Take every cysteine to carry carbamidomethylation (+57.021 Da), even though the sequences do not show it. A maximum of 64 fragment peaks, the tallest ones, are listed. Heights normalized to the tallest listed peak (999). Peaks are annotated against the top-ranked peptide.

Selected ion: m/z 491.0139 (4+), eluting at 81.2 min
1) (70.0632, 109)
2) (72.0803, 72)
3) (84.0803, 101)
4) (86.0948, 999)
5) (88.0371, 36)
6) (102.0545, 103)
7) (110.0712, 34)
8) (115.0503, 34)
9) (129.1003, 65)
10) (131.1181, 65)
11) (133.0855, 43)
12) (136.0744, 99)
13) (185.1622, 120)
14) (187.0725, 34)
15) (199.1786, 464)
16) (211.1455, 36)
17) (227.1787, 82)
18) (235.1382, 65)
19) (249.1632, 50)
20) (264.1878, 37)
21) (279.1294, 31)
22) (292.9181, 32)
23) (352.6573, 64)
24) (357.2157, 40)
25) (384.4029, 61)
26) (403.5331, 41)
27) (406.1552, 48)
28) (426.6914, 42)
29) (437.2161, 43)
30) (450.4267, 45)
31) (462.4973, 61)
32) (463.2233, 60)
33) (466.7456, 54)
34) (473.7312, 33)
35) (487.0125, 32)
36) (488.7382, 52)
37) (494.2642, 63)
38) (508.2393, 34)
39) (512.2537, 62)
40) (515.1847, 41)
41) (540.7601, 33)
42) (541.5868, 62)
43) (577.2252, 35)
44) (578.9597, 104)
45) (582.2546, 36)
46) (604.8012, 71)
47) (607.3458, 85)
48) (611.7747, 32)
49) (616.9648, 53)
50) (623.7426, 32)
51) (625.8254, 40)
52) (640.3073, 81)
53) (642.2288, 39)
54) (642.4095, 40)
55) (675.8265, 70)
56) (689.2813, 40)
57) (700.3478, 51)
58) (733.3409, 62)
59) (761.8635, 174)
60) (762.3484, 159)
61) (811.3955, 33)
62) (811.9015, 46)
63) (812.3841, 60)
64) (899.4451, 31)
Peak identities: no ion series assigned
Peptide matches: unassigned
Observed mass: 1960.026 Da

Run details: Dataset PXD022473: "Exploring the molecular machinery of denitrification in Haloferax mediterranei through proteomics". This one is from Haloferax mediterranei ATCC 33500. Sample conditions: strain: R-4 (ATCC 33500); material: membrane fraction (detergent micelles); genotype: wild type; treatment: anaerobic with 50 mM nitrate (denitrifying); time: 6 days anaerobic incubation; medium: 20% salt water with 0.5% yeast extract; extract: Triton X-100 solubilised membrane proteins; method: reversed-phase peptide LC, positive ESI QTOF, Auto MS/MS. Enzymatic digestion was performed using trypsin. The peptide ions were fragmented by CID.